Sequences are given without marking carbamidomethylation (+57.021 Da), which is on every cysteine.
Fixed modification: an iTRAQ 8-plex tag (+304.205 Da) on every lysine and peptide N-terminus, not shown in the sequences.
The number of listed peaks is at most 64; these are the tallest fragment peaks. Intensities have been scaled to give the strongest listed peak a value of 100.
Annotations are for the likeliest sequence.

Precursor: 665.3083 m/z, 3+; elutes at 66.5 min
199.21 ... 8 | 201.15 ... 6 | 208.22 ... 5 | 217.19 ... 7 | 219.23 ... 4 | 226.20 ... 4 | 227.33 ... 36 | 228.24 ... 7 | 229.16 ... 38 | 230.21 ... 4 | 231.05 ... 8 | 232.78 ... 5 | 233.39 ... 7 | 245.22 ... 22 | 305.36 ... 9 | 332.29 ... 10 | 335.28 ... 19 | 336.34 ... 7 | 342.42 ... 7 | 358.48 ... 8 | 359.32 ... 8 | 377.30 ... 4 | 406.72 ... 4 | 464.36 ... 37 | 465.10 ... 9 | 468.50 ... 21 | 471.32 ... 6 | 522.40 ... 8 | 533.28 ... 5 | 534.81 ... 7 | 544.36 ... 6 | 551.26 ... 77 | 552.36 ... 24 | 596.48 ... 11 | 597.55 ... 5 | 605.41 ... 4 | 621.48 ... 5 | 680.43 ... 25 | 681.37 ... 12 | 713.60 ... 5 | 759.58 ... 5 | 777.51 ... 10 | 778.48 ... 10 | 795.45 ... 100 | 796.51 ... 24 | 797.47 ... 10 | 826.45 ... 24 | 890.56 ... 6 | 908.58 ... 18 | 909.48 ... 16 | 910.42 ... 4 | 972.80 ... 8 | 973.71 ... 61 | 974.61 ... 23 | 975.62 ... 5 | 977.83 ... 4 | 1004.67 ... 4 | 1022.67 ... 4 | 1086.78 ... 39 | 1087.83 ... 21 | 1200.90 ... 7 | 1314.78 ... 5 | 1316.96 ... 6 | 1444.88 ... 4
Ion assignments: y2 +CR (335.28), y3 +E (464.36), y3++ (232.78), y4 +S (551.26), y5 +E (680.43), y6 +D (795.45), y7 +L (908.58), b1 +Y (468.50), b2 +Q (596.48), b4 +DD (826.45), b5 +F (973.71), b6 +L (1086.78), b8 +LD (1314.78), y4-H2O (533.28), y6-H2O (777.51), y6-NH3 (778.48), y7-H2O (890.56), y8-NH3 (1004.67), b9-H2O++ (713.60), y4 isotope (552.36), b2 isotope (597.55), y5 isotope (681.37), y6 isotope (796.51), b5 isotope (974.61), b6 isotope (1087.83)
Top hit: YQDDFLLDESECR
Posterior probability: 99%
Alternatives: none
Modifications: only the fixed ones | Elemental formula: C78[13C]7H128N21[15N]O31S | Calculated mass: 1992.9042 Da | Precursor error: -0.6 ppm | Explained intensity: 64% | Cleavages seen: 10 of 12 | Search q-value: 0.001 | Source protein: Serine/threonine-protein kinase DCLK1 (Dclk1, A0A8I5ZWQ8) | Position in protein: 265-277 | Neutral mass: 1992.903 Da | Stretches of unproven order: C12-R13

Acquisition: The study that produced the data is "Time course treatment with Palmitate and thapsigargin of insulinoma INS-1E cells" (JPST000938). Biological source: Rattus rattus. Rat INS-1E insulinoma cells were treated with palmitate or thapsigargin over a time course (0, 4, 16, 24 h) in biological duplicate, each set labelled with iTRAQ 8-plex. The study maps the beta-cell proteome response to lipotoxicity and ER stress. Sample conditions: material: INS-1E insulinoma cells; strain: INS-1E. Proteolysis: trypsin. Mass spectrometer: LTQ Orbitrap Velos. Fragmentation method: CID. Fragments were measured at unit resolution, so match them within 0.5 m/z.